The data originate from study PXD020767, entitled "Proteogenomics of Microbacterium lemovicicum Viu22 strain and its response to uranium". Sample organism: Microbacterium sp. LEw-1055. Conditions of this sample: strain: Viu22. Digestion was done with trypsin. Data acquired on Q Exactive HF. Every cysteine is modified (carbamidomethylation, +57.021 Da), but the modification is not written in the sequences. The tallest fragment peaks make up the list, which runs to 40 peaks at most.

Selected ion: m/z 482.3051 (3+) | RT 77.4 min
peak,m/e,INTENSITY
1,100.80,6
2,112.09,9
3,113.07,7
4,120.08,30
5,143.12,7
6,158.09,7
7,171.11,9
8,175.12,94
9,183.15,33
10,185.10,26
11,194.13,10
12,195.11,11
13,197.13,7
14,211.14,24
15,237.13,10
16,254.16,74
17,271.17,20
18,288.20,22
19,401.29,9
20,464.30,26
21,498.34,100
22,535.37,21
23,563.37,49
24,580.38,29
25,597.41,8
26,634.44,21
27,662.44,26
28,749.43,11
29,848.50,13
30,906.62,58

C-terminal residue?
R = arginine.

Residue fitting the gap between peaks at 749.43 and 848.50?
The gap amounts to 99.07; the matching residue is valine (V) at residue mass 99.07.

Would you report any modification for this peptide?
No, there is none to report.

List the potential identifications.
IGDPRPLVVPILR
Est. probability: 0.99

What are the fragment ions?
Imm-R-NH3 112.09, a2 143.12, y1-NH3 158.09, b2 171.11, y1 175.12, int. PL-CO 183.15, int. VP 197.13, int. PL 211.14, int. PR 254.16, y2-NH3 271.17, y2 288.20, y3 401.29, int. PRPL 464.30, y4 498.34, int. PRPLV 563.37, y10²⁺ 580.38, y5 597.41, int. PRPLVV 662.44, b7 749.43, b8 848.50, y8 906.62

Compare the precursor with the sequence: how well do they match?
With a calculated m/z of 482.3048, the error comes to +0.6 ppm.

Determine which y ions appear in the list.
y1, y2, y3, y4, y5, y8 and y10.

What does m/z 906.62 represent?
m/z 906.62, ion y8, the last 8 residues (PLVVPILR), charge 1+.

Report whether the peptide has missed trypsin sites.
There are none.